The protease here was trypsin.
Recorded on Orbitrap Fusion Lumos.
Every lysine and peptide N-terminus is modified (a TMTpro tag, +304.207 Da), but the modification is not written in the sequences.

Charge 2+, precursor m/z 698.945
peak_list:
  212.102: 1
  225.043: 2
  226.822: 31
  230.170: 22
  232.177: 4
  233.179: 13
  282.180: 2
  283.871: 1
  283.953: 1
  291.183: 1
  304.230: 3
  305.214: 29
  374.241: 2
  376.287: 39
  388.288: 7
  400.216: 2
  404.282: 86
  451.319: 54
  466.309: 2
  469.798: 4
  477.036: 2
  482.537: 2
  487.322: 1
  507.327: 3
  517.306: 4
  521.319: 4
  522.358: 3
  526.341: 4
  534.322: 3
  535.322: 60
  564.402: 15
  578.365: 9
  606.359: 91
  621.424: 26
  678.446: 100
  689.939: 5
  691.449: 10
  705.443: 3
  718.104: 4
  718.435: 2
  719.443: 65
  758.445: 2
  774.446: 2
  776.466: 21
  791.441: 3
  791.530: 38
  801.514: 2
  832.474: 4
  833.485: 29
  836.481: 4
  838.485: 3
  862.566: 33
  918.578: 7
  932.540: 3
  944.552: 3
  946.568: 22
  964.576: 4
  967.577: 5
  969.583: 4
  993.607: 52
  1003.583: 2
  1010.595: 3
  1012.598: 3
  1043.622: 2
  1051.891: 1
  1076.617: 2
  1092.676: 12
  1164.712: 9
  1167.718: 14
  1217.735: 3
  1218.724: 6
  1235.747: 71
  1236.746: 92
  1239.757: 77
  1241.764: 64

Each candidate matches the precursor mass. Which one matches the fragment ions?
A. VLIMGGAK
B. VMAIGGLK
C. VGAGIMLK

Best fit: B

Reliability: 0.99
Identified fragments: 451.319 is y1; 564.402 is y2; 621.424 is y3; 678.446 is y4; 791.530 is y5; 862.566 is y6; 993.607 is y7; 404.282 is b1; 535.322 is b2; 606.359 is b3; 719.443 is b4; 776.466 is b5; 833.485 is b6; 946.568 is b7; 376.287 is a1; 507.327 is a2; 578.365 is a3; 691.449 is a4; 918.578 is a7; 689.939 is p-H2O 2+; 305.214 is intact tag